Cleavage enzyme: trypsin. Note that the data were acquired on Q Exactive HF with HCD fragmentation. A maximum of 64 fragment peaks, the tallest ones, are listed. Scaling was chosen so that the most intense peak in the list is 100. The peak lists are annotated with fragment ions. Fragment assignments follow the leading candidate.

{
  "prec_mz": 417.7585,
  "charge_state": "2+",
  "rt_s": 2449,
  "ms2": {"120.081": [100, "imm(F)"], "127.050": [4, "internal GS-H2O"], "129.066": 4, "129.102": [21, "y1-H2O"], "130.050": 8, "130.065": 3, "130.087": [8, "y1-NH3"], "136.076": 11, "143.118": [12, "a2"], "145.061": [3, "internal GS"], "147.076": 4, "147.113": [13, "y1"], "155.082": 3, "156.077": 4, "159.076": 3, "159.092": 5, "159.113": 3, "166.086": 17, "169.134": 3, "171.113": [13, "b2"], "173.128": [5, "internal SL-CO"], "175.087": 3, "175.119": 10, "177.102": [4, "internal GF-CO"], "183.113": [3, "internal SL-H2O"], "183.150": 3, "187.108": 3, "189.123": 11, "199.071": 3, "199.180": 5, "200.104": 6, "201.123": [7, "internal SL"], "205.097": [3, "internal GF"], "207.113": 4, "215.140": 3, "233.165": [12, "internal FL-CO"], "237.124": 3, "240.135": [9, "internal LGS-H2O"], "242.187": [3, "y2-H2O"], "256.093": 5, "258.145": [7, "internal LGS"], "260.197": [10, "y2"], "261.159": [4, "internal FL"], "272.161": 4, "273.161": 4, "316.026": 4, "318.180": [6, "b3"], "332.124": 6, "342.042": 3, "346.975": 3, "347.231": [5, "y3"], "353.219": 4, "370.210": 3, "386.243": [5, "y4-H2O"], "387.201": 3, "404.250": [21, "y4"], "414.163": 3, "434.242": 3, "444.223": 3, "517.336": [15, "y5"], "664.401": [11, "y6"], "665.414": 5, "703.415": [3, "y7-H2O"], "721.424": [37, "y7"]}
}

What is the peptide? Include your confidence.
LGFLGSLK (99%)

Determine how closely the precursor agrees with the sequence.
Against the calculated m/z of 417.7578, the error is +1.6 ppm.